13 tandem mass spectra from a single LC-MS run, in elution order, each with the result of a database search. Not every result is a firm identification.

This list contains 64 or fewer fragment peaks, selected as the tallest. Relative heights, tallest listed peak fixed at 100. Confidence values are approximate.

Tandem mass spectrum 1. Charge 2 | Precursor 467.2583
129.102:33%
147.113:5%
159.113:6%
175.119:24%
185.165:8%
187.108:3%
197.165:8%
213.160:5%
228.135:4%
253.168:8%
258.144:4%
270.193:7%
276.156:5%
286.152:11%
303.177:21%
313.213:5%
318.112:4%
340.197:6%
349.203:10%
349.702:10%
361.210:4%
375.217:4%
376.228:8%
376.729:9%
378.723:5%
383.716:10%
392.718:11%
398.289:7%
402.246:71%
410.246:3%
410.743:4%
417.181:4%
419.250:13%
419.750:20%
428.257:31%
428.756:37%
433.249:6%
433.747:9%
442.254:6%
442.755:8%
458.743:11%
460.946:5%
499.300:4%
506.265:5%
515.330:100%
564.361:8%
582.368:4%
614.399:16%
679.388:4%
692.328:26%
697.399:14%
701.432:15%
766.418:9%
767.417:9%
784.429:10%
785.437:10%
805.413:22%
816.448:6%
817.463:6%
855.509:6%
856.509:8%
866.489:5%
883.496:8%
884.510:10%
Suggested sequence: KIADMVEK, very strong
Elemental formula: C40H72N10O13S; Source protein: Isoleucine--tRNA ligase (ileS, B2UM84); Observed mass: 932.502 Da
Fragment ions: 129.102 is y1-H2O, 147.113 is y1, 258.144 is y2-H2O, 276.156 is y2, 458.743 is precursor-NH3²⁺, 506.265 is y4, 692.328 is y6, 805.413 is y7
Probable co-eluting peptide: LRKPSDSVIVQR, 3+, precursor 466.61. Ions: 175.119 is y1, 270.193 is b2, 303.177 is y2, 398.289 is b3, 402.246 is y3, 515.330 is y4, 614.399 is y5, 697.399 is b6, 701.432 is y6, 784.429 is b7, 883.496 is b8

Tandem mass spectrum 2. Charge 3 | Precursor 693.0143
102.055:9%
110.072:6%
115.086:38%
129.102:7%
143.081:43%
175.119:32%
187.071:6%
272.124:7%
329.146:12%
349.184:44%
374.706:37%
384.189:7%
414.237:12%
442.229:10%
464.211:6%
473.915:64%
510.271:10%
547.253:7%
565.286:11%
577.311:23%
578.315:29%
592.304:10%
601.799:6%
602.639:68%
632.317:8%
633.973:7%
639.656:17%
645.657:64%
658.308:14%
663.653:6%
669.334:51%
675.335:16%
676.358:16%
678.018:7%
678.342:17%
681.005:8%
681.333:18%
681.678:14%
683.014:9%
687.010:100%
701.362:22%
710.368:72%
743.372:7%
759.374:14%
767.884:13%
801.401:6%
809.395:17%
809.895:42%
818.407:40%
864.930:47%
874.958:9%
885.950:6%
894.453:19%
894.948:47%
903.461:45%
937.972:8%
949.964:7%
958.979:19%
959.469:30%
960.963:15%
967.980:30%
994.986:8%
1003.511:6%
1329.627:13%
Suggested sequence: AAEGLTDSIAERDRKDSSR, very strong
Elemental formula: C82H141N29O34; Source protein: Cytidylate kinase (cmk, B2UPF4); Observed mass: 2076.021 Da
Fragment ions: 102.055 is imm(E), 115.086 is a2, 143.081 is b2, 175.119 is y1, 187.071 is int(EG), 272.124 is b3, 329.146 is b4, 349.184 is y3, 374.706 is y6²⁺, 414.237 is a5, 442.229 is b5, 464.211 is y4, 510.271 is y8²⁺, 592.304 is y5, 601.799 is y10-NH3²⁺, 602.639 is y16³⁺, 645.657 is y17³⁺, 658.308 is b7, 669.334 is y18³⁺, 687.010 is precursor-H2O³⁺, 701.362 is y12-H2O²⁺, 710.368 is y12²⁺, 743.372 is b14²⁺, 759.374 is y13-NH3²⁺, 767.884 is y13²⁺, 809.395 is y14-H2O²⁺, 809.895 is y14-NH3²⁺, 818.407 is y14²⁺, 864.930 is b16²⁺, 874.958 is y15²⁺, 894.453 is y16-H2O²⁺, 894.948 is y16-NH3²⁺, 903.461 is y16²⁺, 958.979 is y17-H2O²⁺, 959.469 is y17-NH3²⁺, 967.980 is y17²⁺, 994.986 is y18-NH3²⁺, 1329.627 is b13

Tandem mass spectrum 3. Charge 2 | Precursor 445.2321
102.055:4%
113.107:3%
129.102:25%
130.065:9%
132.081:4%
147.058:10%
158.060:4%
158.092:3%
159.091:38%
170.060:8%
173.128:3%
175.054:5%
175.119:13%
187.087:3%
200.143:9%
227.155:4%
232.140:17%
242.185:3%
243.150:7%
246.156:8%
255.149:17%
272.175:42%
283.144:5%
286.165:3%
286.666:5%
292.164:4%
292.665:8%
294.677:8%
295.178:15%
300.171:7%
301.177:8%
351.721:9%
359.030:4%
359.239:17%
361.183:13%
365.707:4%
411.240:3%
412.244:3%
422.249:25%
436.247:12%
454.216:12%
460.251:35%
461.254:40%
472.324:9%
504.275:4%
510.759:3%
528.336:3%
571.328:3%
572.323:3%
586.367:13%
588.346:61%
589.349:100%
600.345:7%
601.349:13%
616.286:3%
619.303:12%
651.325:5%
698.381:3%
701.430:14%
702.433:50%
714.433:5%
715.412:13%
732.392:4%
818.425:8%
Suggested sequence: ACENIIAR, strong
Elemental formula: C36H64N12O12S; Source protein: Tryptophanase (Amuc_1995, B2UP35); Observed mass: 888.450 Da
Fragment ions: 102.055 is imm(E), 147.058 is a2, 158.092 is y1-NH3, 175.054 is b2, 175.119 is y1, 246.156 is y2, 359.239 is y3, 472.324 is y4, 586.367 is y5, 698.381 is y6-NH3, 715.412 is y6, 818.425 is y7
Probable co-eluting peptide: WLKVEGR, 2+, precursor 444.26. Ions: 232.140 is y2, 300.171 is b2, 361.183 is y3, 460.251 is y4, 588.346 is y5, 701.430 is y6

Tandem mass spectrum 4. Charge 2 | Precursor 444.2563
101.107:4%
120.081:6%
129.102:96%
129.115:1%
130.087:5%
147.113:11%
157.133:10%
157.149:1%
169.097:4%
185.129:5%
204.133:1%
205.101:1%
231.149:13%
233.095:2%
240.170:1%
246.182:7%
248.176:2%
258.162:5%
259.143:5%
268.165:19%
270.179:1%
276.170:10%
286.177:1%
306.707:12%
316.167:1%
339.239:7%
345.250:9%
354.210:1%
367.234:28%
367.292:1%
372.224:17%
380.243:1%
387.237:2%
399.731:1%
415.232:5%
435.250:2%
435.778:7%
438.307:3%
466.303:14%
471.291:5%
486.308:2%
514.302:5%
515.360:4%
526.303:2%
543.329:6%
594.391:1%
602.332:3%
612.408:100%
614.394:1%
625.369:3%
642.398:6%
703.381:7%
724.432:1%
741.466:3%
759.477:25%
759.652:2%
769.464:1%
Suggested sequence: ALTMVPAGK, very strong
Elemental formula: C39H70N10O11S; Source protein: Pyruvate flavodoxin/ferredoxin oxidoreductase domain protein (Amuc_0799, B2UQ98); Observed mass: 886.498 Da
Fragment ions: 101.107 is imm(K), 129.102 is y1-H2O, 130.087 is y1-NH3, 147.113 is y1, 157.133 is a2, 185.129 is b2, 204.133 is y2, 268.165 is b3-H2O, 286.177 is b3, 372.224 is y4, 399.731 is y8-H2O²⁺, 435.250 is precursor-H2O²⁺, 471.291 is y5, 602.332 is y6, 703.381 is y7
Probable co-eluting peptide: KFPAVVVK, 2+, precursor 444.29. Ions: 246.182 is y2, 276.170 is b2, 345.250 is y3, 543.329 is b5, 612.408 is y6, 642.398 is b6, 741.466 is b7, 759.477 is y7

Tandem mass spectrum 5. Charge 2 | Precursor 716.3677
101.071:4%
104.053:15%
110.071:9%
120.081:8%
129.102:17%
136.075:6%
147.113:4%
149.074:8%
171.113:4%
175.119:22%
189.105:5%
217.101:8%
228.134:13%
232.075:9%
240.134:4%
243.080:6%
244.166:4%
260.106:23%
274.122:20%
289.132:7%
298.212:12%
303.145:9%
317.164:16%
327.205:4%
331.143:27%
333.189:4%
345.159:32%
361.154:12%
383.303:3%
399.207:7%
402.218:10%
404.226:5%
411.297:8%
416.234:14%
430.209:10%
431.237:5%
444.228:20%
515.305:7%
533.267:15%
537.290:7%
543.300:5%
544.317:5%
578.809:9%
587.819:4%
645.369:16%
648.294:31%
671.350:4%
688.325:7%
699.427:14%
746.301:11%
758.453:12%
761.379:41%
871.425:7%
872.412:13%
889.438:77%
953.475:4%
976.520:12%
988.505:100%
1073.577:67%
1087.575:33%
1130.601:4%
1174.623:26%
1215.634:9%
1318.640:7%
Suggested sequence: LCGAVVQIDEATGR, very strong
Elemental formula: C59H102N18O21S; Source protein: Metallophosphoesterase (Amuc_0072, B2ULC8); Observed mass: 1430.721 Da
Fragment ions: 101.071 is imm(Q), 171.113 is int(AV), 175.119 is y1, 189.105 is a2, 217.101 is b2, 228.134 is int(VQ), 232.075 is int(CGA), 274.122 is b3, 317.164 is a4, 327.205 is int(VVQ), 331.143 is int(CGAV), 333.189 is y3, 345.159 is b4, 404.226 is y4, 416.234 is a5, 444.228 is b5, 515.305 is a6, 533.267 is y5, 543.300 is b6, 648.294 is y6, 671.350 is b7, 761.379 is y7, 871.425 is y8-H2O, 872.412 is y8-NH3, 889.438 is y8, 988.505 is y9, 1087.575 is y10, 1215.634 is y12, 1318.640 is y13

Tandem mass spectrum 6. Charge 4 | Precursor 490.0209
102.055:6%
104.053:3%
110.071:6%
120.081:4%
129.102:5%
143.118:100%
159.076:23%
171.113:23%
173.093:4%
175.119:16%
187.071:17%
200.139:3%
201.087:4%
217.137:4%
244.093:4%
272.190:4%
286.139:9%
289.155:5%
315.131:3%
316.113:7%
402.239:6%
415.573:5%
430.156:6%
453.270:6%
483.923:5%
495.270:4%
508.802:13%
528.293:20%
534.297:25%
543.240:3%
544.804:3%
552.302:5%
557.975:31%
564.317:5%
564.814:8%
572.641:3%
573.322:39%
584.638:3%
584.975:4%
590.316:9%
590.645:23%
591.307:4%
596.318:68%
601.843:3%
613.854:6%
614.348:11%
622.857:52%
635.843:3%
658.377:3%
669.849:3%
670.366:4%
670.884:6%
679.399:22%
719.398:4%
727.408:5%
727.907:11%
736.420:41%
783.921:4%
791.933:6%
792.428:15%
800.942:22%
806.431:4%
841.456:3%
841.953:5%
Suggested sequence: GLDAENLVESTREVLRR, strong
Elemental formula: C81H141N27O29; Source protein: Signal recognition particle-docking protein FtsY (Amuc_0425, B2UNF1); Observed mass: 1956.054 Da
Fragment ions: 102.055 is imm(E), 143.118 is a2, 159.076 is int(DA-CO), 171.113 is b2, 173.093 is int(AE-CO), 175.119 is y1, 187.071 is int(DA), 201.087 is int(AE), 244.093 is int(EN), 272.190 is y4²⁺, 286.139 is b3, 315.131 is int(AEN), 316.113 is int(DAE), 415.573 is y10³⁺, 430.156 is int(DAEN), 453.270 is y11³⁺, 508.802 is y8²⁺, 534.297 is y13³⁺, 557.975 is y14³⁺, 564.317 is y9-H2O²⁺, 564.814 is y9-NH3²⁺, 573.322 is y9²⁺, 596.318 is y15³⁺, 613.854 is y10-H2O²⁺, 614.348 is y10-NH3²⁺, 622.857 is y10²⁺, 670.884 is y11-NH3²⁺, 679.399 is y11²⁺, 727.408 is y12-H2O²⁺, 727.907 is y12-NH3²⁺, 736.420 is y12²⁺, 791.933 is y13-H2O²⁺, 792.428 is y13-NH3²⁺, 800.942 is y13²⁺

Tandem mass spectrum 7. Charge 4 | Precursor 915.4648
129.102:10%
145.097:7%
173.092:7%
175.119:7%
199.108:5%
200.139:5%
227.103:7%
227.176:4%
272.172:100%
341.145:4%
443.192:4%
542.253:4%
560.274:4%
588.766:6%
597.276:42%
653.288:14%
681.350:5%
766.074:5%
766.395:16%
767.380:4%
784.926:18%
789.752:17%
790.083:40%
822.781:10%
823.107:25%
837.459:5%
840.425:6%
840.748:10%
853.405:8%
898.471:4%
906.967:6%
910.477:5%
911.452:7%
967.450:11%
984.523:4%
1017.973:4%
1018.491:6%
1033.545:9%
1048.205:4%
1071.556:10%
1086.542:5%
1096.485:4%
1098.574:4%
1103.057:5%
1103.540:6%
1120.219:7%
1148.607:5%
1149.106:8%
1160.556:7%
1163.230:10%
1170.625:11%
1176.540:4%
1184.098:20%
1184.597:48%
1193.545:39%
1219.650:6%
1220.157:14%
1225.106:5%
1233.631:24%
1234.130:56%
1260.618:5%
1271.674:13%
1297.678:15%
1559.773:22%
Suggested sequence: TAETDKELLNRLNAERADLAAAVPENSLGEYER, strong
Elemental formula: C154H252N46O57; Source protein: Uncharacterized protein (Amuc_0574, B2UPD4); Observed mass: 3657.830 Da
Fragment ions: 145.097 is a2, 173.092 is b2, 175.119 is y1, 341.145 is int(PEN), 588.766 is y10-NH3²⁺, 597.276 is y10²⁺, 653.288 is y5, 766.074 is b21³⁺, 789.752 is b22³⁺, 790.083 is b22³⁺ M+1, 822.781 is b23³⁺, 853.405 is y7, 967.450 is y8, 1096.485 is y9, 1148.607 is b21²⁺, 1149.106 is b21²⁺ M+1, 1176.540 is y10-NH3, 1184.098 is b22²⁺, 1184.597 is b22²⁺ M+1, 1193.545 is y10, 1233.631 is b23²⁺, 1234.130 is b23²⁺ M+1, 1271.674 is b11
Probable co-eluting peptide: FDPTVTVSFHLTVDPR, 2+, precursor 915.97. Ions: 272.172 is y2, 560.274 is b5, 837.459 is y7, 984.523 is y8, 1071.556 is y9, 1170.625 is y10, 1559.773 is b14

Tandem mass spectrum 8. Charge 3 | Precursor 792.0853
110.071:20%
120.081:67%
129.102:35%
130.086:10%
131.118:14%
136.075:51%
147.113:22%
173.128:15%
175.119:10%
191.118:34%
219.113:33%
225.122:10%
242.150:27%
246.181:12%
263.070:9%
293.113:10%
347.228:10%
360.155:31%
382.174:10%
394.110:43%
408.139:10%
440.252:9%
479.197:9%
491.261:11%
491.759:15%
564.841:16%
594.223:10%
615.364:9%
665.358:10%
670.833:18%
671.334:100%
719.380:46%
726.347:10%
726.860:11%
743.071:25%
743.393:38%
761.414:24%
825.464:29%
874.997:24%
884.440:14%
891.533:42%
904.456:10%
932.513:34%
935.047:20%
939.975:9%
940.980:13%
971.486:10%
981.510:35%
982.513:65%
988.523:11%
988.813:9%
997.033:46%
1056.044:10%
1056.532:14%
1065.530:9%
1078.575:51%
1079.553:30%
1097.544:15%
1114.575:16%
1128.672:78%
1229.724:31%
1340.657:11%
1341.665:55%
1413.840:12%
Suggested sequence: FAYEDVKSVVRDEATGLFTVK, very strong
Elemental formula: C108H168N26O34; Source protein: Thioredoxin reductase (Amuc_1269, B2URK9); Observed mass: 2373.234 Da
Fragment ions: 120.081 is imm(F), 129.102 is y1-H2O, 130.086 is y1-NH3, 136.075 is imm(Y), 147.113 is y1, 191.118 is a2, 219.113 is b2, 246.181 is y2, 347.228 is y3, 382.174 is b3, 408.139 is int(YED), 719.380 is y19³⁺, 761.414 is y14²⁺, 825.464 is y15²⁺, 874.997 is y16²⁺, 884.440 is b16²⁺, 932.513 is y17²⁺, 940.980 is b17²⁺, 988.523 is y18-NH3²⁺, 997.033 is y18²⁺, 1056.532 is b19-NH3²⁺, 1078.575 is y19²⁺, 1114.575 is b20²⁺

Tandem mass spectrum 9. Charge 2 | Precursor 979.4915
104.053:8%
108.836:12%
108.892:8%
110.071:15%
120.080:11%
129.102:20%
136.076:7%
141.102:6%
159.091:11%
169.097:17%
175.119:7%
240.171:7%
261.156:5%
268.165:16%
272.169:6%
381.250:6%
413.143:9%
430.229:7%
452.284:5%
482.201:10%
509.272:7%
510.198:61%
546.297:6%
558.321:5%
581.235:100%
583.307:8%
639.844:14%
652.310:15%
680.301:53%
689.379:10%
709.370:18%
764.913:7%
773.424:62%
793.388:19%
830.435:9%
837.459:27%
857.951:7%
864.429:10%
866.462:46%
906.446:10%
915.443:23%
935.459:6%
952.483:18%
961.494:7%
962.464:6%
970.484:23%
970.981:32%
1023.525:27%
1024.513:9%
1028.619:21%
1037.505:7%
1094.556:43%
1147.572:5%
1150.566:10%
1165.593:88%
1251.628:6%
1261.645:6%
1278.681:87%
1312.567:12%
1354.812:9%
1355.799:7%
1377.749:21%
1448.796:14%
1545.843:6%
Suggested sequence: (-17.03)-QDWPAVIAAADKYRENK, very strong
Elemental formula: C88H132N24O27; Source protein: Tetratricopeptide TPR_2 repeat protein (Amuc_0544, B2UP12); Observed mass: 1956.968 Da
Fragment ions: 129.102 is y1-H2O, 136.076 is imm(Y), 141.102 is int(PA-CO), 159.091 is imm(W), 169.097 is int(PA), 261.156 is y2, 268.165 is int(PAV), 381.250 is int(PAVI), 413.143 is b3, 452.284 is int(PAVIA), 482.201 is a4, 510.198 is b4, 546.297 is y4, 581.235 is b5, 583.307 is y10²⁺, 639.844 is y11²⁺, 652.310 is a6, 680.301 is b6, 689.379 is y12²⁺, 709.370 is y5, 764.913 is y14-NH3²⁺, 773.424 is y14²⁺, 793.388 is b7, 837.459 is y6, 857.951 is y15-NH3²⁺, 864.429 is b8, 866.462 is y15²⁺, 906.446 is b16²⁺, 935.459 is b9, 952.483 is y7, 970.484 is precursor-H2O²⁺, 970.981 is precursor-NH3²⁺, 1023.525 is y8, 1094.556 is y9, 1147.572 is y10-H2O, 1165.593 is y10, 1261.645 is y11-NH3, 1278.681 is y11, 1377.749 is y12, 1448.796 is y13, 1545.843 is y14

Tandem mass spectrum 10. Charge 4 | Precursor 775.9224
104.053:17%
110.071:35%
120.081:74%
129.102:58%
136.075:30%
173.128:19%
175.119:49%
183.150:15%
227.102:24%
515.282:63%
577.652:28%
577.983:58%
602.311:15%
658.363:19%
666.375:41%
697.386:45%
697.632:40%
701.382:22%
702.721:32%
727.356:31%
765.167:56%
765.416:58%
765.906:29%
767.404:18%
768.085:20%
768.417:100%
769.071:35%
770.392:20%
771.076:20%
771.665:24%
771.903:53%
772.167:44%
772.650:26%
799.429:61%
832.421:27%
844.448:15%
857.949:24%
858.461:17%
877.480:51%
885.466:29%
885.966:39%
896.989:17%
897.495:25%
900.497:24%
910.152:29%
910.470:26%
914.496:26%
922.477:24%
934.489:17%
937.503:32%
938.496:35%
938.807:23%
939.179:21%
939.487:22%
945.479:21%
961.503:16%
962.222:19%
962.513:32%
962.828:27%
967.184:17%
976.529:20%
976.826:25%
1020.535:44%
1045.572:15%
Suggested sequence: TVDRVLDVFPVEQRDQIRIMVSESLR, strong
Elemental formula: C134H226N40O42S; Source protein: Twitching motility protein (Amuc_0165, B2ULW5); Observed mass: 3099.660 Da
Fragment ions: 104.053 is imm(M), 120.081 is imm(F), 173.128 is a2, 175.119 is y1, 577.652 is y14³⁺, 577.983 is y14³⁺ M+1, 666.375 is y11²⁺, 768.085 is y19³⁺, 771.665 is precursor-NH3⁴⁺, 799.429 is b7, 885.466 is b15²⁺, 885.966 is b15²⁺ M+1, 938.496 is b24³⁺, 1045.572 is b9

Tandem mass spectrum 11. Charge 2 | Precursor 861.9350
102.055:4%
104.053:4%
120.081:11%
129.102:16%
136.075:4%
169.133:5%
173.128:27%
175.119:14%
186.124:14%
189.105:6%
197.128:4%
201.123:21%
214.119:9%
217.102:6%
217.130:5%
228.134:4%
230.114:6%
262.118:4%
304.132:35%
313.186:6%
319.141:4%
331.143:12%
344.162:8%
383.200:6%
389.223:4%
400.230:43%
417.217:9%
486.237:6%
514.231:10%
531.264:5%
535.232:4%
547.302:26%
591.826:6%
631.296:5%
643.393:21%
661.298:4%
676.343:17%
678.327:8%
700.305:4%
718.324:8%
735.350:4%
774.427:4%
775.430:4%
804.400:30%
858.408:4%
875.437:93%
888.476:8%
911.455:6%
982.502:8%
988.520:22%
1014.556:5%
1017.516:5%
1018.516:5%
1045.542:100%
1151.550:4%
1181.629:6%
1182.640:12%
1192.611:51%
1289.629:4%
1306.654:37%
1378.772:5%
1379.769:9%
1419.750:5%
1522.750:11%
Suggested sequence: SICLNFGIAQEFPGAR, very strong
Elemental formula: C77H119N21O22S; Source protein: Glutamine--tRNA ligase (glnS, B2UNE7); Observed mass: 1721.855 Da
Fragment ions: 102.055 is imm(E), 120.081 is imm(F), 173.128 is a2, 175.119 is y1, 189.105 is int(IC-CO), 201.123 is b2, 217.102 is int(IC), 228.134 is int(LN), 262.118 is int(NF), 304.132 is b3, 313.186 is int(IAQ), 319.141 is int(NFG), 331.143 is int(CLN), 383.200 is y4-NH3, 389.223 is a4, 400.230 is y4, 417.217 is b4, 514.231 is b5-NH3, 531.264 is b5, 547.302 is y5, 661.298 is b6-NH3, 676.343 is y6, 678.327 is b6, 718.324 is b7-NH3, 735.350 is b7, 804.400 is y7, 858.408 is y8-NH3, 875.437 is y8, 988.520 is y9, 1045.542 is y10, 1192.611 is y11, 1289.629 is y12-NH3, 1306.654 is y12, 1419.750 is y13, 1522.750 is y14

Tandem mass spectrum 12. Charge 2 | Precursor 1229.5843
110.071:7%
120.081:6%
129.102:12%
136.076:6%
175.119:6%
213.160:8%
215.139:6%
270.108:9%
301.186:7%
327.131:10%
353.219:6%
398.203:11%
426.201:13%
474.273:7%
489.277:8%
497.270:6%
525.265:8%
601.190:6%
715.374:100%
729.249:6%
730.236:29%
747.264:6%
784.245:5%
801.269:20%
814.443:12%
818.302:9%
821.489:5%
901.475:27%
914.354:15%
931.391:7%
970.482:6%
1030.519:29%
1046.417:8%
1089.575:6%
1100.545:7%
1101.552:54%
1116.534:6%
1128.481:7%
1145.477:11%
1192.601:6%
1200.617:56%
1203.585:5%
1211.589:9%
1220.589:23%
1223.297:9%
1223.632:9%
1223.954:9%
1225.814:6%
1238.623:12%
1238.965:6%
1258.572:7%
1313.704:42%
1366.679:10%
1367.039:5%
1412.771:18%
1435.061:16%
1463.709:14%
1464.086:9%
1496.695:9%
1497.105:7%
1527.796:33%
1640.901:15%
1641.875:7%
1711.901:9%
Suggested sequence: QMDENEAIDVIVAESVPESGLGR, strong
Elemental formula: C102H168N28O40S; Source protein: Threonylcarbamoyl-AMP synthase (Amuc_0269, B2UMG3); Observed mass: 2457.154 Da
Fragment ions: 175.119 is y1, 213.160 is int(VI), 489.277 is y5, 601.190 is b5-NH3, 715.374 is y7, 729.249 is b6-H2O, 730.236 is b6-NH3, 747.264 is b6, 801.269 is b7-NH3, 814.443 is y8, 818.302 is b7, 901.475 is y9, 914.354 is b8-NH3, 931.391 is b8, 1030.519 is y10, 1046.417 is b9, 1101.552 is y11, 1145.477 is b10, 1200.617 is y12, 1220.589 is precursor-H2O²⁺, 1258.572 is b11, 1313.704 is y13, 1412.771 is y14, 1527.796 is y15, 1640.901 is y16, 1711.901 is y17

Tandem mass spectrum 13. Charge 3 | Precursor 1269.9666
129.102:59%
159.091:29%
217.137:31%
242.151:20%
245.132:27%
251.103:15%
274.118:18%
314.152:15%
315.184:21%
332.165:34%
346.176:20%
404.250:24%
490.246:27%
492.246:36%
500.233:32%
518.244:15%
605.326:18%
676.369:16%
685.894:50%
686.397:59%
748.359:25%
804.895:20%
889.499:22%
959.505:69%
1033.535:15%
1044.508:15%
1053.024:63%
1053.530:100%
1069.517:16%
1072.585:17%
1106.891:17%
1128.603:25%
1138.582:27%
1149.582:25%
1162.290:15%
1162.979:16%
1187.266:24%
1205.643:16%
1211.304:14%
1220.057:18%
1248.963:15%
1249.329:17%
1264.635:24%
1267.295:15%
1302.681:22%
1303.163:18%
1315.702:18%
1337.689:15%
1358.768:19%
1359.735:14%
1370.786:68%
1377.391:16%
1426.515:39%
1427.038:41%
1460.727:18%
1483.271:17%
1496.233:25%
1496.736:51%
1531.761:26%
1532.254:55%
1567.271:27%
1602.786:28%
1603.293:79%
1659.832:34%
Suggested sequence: YSLQLAAAAMDFFKDDKEMFDPASVKMQEIIVR, weak
Observed mass: 3806.878 Da
Fragment ions: 251.103 is b2, 346.176 is b3-H2O, 492.246 is b4, 605.326 is b5, 676.369 is b6, 685.894 is y12²⁺, 686.397 is y12²⁺ M+1, 1370.786 is y12

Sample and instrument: The sample analysed here came from Akkermansia muciniphila ATCC BAA-835. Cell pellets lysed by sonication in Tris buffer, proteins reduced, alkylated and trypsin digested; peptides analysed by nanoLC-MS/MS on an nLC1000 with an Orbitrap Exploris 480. Conditions of this sample: strain: MucT (ATCC BAA-835); material: cells; medium: basal medium; treatment: vehicle control; time: 21 h. The digest was prepared with trypsin. Spectra were acquired by HCD fragmentation; the instrument was Orbitrap Exploris 480.